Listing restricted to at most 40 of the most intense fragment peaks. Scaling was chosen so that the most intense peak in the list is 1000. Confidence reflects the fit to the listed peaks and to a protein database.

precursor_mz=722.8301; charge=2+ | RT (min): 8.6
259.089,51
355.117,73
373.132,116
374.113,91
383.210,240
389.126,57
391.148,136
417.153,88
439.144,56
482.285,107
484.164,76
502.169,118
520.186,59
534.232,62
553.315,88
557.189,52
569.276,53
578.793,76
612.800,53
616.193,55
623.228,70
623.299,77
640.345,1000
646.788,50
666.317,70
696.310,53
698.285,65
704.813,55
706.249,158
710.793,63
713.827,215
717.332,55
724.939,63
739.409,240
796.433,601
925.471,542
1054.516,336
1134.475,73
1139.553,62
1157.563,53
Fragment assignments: 383.210 = y3 +AHR, 482.285 = y4 +V, 553.315 = y5 +A, 640.345 = y6 +S, 739.409 = y7 +V, 796.433 = y8 +G, 925.471 = y9 +E, 1054.516 = y10 +E, 391.148 = b4, 520.186 = b5 +E, 706.249 = b7 +EG, 569.276 = y11-18^2, 612.800 = y12-18^2, 373.132 = b4-18, 502.169 = b5-18, 713.827 = precursor-18^2, 259.089 = internal EE
Top hit: DSSTEEGVSAVAHR, probability 0.99
Formula: C57H93N19O25
Monoisotopic mass: 1443.6590 Da
Mass error: -9.2 ppm
Explained intensity: 73%
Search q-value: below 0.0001
Observed mass: 1443.646 Da
Order taken from the database: D1-T4, A12-R14

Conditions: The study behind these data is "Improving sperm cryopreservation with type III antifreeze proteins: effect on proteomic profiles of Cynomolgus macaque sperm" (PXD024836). Washed sperm were sonicated in lysis buffer, and protein was quantified by BCA and digested with trypsin. Peptides were separated on a 25 cm C18 column with a nanoElute UHPLC and analysed label-free on a timsTOF Pro in PASEF mode. The digesting enzyme was trypsin. The measurements were made on timsTOF Pro.